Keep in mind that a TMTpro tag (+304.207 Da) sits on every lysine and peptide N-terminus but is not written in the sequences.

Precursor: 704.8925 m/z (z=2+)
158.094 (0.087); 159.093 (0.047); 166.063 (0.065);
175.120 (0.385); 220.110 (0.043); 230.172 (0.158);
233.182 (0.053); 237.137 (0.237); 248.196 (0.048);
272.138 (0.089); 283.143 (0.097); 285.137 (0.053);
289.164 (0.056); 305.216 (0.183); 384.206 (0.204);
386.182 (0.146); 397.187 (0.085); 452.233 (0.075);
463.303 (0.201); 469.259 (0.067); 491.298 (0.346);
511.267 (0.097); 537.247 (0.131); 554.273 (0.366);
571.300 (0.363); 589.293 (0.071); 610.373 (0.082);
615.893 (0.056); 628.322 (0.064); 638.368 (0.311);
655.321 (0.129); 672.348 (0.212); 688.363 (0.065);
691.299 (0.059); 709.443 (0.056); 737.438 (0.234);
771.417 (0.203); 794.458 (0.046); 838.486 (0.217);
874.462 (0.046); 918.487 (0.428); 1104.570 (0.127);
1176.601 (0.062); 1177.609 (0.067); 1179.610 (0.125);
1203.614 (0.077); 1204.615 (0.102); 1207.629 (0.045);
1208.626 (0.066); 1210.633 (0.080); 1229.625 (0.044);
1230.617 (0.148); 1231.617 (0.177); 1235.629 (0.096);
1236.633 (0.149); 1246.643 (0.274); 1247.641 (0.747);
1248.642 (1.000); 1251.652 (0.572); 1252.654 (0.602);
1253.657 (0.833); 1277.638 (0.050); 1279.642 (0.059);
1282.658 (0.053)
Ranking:
1. WFVTPANNR [high]
Mods: only the fixed ones
Formula: C59[13C]7H98N16[15N]2O16
Calculated mass: 1407.7584 Da
Precursor mass error: +8.6 ppm
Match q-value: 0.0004
Protein: T-box brain protein 1 (Tbr1, Q64336)
Residues: 484-492
Organism: Mus musculus
Observed mass: 1407.770 Da
Stretches of unproven order: P5-N7
Annotation: y1-NH3 (158.094), immonium W (159.093), y1 (175.120), y2-NH3 (272.138), int PAN (283.143), y2 (289.164), cleaved tag (305.216), y3-NH3 (386.182), int PANN (397.187), a1 (463.303), b1 (491.298), y5-NH3 (554.273), y5 (571.300), a2 (610.373), b2 (638.368), y6-NH3 (655.321), y6 (672.348), a3 (709.443), b3 (737.438), y7 (771.417), b4 (838.486), y8 (918.487)

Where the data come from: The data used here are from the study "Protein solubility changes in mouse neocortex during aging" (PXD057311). In terms of species, the sample is from Mus musculus. The study examines how protein solubility changes in mouse neocortex during aging, profiling the insoluble proteome (insolubilome) as a readout of proteostasis. Neocortex tissue fractions from mice of different ages were labelled with 18-plex TMT, pooled and fractionated, so every run contains all conditions. Sample details: run type: fraction series; material: neocortex; fraction: basic pH fraction 30. The digesting enzyme was trypsin. Fragment spectra were generated by HCD and measured on Orbitrap Exploris 480.